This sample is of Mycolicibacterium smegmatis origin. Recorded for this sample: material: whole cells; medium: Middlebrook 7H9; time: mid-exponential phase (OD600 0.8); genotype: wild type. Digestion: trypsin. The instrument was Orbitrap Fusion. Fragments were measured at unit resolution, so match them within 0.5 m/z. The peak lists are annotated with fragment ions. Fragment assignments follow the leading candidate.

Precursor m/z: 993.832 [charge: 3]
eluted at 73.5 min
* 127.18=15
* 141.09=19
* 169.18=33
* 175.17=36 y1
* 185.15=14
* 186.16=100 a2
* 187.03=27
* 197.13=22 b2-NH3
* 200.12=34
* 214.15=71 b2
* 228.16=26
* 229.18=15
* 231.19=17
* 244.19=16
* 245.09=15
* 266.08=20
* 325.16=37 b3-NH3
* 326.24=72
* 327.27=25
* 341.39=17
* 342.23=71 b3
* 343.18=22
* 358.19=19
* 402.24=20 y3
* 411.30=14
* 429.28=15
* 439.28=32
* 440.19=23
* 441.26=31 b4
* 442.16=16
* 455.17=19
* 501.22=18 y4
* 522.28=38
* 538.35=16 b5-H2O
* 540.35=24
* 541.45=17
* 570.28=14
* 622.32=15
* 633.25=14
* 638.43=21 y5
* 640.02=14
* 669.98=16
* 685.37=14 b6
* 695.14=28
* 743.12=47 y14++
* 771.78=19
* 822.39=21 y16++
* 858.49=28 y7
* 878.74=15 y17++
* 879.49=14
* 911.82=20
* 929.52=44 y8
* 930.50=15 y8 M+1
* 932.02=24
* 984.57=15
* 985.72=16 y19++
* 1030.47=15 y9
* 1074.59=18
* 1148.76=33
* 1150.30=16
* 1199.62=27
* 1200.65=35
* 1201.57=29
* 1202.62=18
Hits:
1. NVQVDEPVEITITGPGEGNTAYGHVQVR, firm
Molecular formula: C128H203N37O45
Monoisotopic mass: 2978.4734 Da
Protein's organism: Mycolicibacterium smegmatis